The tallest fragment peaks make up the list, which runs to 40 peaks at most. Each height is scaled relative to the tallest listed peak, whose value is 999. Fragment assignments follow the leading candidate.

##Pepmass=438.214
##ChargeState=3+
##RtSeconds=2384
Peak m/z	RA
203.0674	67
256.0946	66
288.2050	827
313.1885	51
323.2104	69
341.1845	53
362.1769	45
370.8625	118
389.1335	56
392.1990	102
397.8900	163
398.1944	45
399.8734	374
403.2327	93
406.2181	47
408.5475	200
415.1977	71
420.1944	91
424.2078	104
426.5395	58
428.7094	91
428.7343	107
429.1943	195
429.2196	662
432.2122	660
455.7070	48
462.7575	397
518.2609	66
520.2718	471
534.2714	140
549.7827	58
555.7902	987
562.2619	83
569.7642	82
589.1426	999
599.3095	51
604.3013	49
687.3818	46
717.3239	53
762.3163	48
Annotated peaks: 555.79 y9^2 | 432.21 precursor-H2O^3 | 520.27 y8^2 | 462.76 y7^2 | 399.87 y10^3 | 370.86 y9^3 | 403.23 y3 | 569.76 b10^2 | 203.07 b2 | 256.09 b3-H2O | 518.26 y4 | 389.13 b4 | 599.31 y10^2 | 455.71 b8^2 | 406.22 y6^2 | 398.19 b7^2
Best candidate: DSADLRHDIDR
Match confidence: almost certain, 99%
Competing matches: nothing close
Monoisotopic mass: 1311.6167 Da
Explained intensity: 45%
Bonds covered: 8 of 10
From protein: Bcl-2-associated transcription factor 1 (Bclaf1, Q8K019)
Residues: 687-697
Precursor neutral mass: 1311.620 Da
Cleavage: one end was not made by the enzyme
Residues whose order the peaks leave open: R6-H7, I9-D10

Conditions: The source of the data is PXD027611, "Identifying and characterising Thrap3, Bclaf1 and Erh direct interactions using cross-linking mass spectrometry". The sample was obtained from Mus musculus. Sample details: strain: mouse embryonic stem cells; material: nuclear extract; treatment: DSSO cross-linking; extract: anti-ARID1A immunoprecipitation, high-pH reversed-phase fractionated. Cleavage enzyme: trypsin. The spectra come from Orbitrap Fusion Lumos, and fragmentation was by CID.